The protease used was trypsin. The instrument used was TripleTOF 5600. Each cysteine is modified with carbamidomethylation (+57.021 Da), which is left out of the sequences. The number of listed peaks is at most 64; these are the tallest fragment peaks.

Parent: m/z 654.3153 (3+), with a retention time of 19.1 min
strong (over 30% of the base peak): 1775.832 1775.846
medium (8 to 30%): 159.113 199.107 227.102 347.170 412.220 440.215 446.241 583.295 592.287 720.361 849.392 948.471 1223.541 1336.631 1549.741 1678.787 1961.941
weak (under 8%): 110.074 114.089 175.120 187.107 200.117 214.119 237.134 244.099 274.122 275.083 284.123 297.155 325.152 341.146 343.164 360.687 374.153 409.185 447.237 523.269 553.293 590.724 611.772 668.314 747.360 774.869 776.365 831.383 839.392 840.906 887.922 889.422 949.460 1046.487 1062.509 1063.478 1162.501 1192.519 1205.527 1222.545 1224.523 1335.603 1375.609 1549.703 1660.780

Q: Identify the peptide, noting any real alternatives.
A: SVPEGGVICNVEHHVGDR
How sure: secure

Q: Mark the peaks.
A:
immonium H: 110.07
a2: 159.11
y1: 175.12
b2: 187.11
int GGV: 214.12
int PEG: 284.12
int NVE-H2O: 325.15
int PEGG: 341.15
int NVE: 343.16
y3: 347.17
y6 2+: 360.69
int CNV: 374.15
int HVGD: 409.19
int PEGGV: 440.22
y4: 446.24
y5: 583.30
y10 2+: 611.77
y11 2+: 668.31
y6: 720.36
y14 2+: 774.87
y7-H2O: 831.38
y15 2+: 839.39
y7: 849.39
y16 2+: 887.92
y8: 948.47
y9: 1062.51
y10-NH3: 1205.53
y10: 1222.55
y11: 1335.60
y15-NH3: 1660.78

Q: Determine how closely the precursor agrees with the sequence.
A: The calculated m/z is 654.3146, so the error is +1.0 ppm.

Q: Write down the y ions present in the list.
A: y1, y3, y4, y5, y6, y7, y8, y9, y10, y11, y14, y15 and y16.

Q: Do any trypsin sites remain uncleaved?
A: The peptide contains none.

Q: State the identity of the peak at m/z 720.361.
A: The ion observed at m/z 720.361 is y6. It represents the last 6 residues (HHVGDR), charge 1+.